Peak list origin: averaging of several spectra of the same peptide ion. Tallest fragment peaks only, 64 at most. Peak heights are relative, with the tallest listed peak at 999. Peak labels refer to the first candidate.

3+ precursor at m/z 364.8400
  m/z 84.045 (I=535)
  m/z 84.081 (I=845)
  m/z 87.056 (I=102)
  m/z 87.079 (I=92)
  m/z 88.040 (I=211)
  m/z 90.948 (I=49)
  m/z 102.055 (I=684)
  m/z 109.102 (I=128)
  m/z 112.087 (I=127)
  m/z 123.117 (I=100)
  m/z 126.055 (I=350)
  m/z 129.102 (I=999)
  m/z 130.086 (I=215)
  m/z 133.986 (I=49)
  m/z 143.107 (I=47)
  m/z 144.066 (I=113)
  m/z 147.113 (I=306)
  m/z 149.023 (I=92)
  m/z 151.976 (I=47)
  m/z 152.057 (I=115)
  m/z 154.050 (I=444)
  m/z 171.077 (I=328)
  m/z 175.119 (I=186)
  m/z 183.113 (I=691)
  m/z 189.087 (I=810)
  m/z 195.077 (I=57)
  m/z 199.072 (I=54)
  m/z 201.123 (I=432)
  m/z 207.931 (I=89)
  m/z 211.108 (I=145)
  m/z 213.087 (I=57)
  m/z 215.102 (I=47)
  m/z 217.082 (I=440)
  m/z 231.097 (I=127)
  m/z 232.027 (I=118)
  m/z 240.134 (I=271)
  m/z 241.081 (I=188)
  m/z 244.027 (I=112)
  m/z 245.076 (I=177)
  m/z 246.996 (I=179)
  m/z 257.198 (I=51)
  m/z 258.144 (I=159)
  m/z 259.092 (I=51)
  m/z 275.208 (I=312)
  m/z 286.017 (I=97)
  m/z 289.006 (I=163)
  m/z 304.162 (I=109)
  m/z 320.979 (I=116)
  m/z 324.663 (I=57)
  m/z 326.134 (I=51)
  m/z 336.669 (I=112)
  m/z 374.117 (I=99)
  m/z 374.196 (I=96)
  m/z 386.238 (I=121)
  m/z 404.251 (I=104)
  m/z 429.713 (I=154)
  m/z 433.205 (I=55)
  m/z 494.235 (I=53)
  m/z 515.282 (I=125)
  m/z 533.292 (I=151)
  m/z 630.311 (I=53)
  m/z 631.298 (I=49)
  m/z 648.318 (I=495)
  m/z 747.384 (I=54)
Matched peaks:
147.113  y1
275.208  y2
404.251  y3
533.292  y4
648.318  y5
324.663  y5++
747.384  y6
374.196  y6++
217.082  b2
129.102  y1-H2O
130.086  y1-NH3
257.198  y2-H2O
386.238  y3-H2O
515.282  y4-H2O
258.144  y4-H2O++
630.311  y5-H2O
631.298  y5-NH3
429.713  y7-H2O++
494.235  y8-H2O++
199.072  b2-H2O
189.087  a2
374.117  int(DEE)
84.045  imm(E-H2O)
84.081  imm(K-NH3)
88.040  imm(D)
102.055  imm(E)
Peptide call: SEEVDEEKK
Match confidence: very high, 99%
Alternatives: -
Formula: C44H73N11O21
Protein match: Tyrosine-protein kinase BAZ1B (Baz1b, Q9Z277)
Organism: Mus musculus
Order not shown by the fragments: S1-E2

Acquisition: Biological source: Mus musculus. MS2 fragmentation method: HCD.